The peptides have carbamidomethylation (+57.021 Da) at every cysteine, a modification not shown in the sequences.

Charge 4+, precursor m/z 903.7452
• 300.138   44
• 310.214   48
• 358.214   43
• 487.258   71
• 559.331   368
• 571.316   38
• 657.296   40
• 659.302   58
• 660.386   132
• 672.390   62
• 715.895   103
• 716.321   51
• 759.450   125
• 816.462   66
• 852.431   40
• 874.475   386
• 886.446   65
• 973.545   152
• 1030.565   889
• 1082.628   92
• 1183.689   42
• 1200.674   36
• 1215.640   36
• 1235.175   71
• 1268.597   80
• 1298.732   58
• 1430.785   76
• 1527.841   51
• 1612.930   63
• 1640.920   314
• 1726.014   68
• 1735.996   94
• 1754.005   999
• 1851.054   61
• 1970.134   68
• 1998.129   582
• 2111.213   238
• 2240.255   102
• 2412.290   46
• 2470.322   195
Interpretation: ITLQN[+0.9840]GKINVPHNPIIPFIEGDGIGVDVTPAMLK (80%) or ITLQNGKIN[+0.9840]VPHNPIIPFIEGDGIGVDVTPAMLK (10%)
The peaks do not settle the modification site.
Assignments (best match):
559.331	y5
759.450	y7
874.475	y8
973.545	y9
1030.565	y10
1200.674	y12
571.316	b5
1082.628	b10
1430.785	b13
715.895	b13^2
1527.841	b14
1640.920	b15
1754.005	b16
1851.054	b17
1998.129	b18
2111.213	b19
2240.255	b20
2412.290	b22
1235.175	b23^2
310.214	b3-H2O
1298.732	b12-H2O
1735.996	b16-H2O
1612.930	a15
1726.014	a16
1970.134	a18
300.138	PAM internal
358.214	IPF internal
487.258	PFIE internal
659.302	PFIEGD internal
672.390	PHNPII internal

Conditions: The biological source of the sample is Enterobacter cloacae. Conditions of this sample: strain: ATCC 23355; material: cell lysate; extract: streptavidin enrichment of click-labelled proteins. Proteins were proteolysed with trypsin. The mass spectrometer used for acquisition was Q Exactive Plus. Fragment peaks have been charge-reduced to 1+ wherever their charge could be determined.